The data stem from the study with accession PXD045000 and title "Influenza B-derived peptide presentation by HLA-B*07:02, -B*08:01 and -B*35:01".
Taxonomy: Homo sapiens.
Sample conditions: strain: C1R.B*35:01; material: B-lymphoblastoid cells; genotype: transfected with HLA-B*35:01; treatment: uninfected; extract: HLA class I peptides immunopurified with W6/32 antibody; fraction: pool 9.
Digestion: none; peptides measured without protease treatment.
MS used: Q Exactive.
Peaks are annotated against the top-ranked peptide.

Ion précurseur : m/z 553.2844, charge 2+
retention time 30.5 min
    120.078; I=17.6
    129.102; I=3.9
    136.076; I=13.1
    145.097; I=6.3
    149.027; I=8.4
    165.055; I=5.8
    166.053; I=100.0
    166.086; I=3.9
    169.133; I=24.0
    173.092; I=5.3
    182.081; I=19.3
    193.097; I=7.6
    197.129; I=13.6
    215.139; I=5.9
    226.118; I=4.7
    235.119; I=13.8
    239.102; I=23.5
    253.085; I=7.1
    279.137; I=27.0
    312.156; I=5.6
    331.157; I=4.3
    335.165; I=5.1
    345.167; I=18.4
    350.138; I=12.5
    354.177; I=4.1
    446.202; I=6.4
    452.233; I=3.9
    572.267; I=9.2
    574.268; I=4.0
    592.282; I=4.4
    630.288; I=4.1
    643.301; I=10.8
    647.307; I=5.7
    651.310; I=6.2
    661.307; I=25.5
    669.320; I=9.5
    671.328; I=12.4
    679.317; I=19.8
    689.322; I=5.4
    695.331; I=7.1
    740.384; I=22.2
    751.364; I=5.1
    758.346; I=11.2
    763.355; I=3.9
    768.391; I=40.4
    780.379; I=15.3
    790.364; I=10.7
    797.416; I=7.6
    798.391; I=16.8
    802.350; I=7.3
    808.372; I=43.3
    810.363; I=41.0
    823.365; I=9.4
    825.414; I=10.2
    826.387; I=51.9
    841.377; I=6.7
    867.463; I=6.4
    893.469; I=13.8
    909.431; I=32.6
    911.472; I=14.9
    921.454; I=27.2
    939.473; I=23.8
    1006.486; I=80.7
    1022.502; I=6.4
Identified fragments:
136.076: immonium Y
169.133: a2
182.081: y1
197.129: b2
239.102: y2
312.156: PVD internal
669.320: PVDKND internal
695.331: y6
751.364: b7-NH3
768.391: b7
810.363: y7
867.463: b8
909.431: y8
1006.486: y9
Best hit: VPVDKNDVGY
Chance of being right: 0.99
Could also be: none close
Mods: none
Calculated mass: 1104.5451 Da
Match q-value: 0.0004
Measured neutral mass: 1104.554 Da
Residues whose order the peaks leave open: K5-D7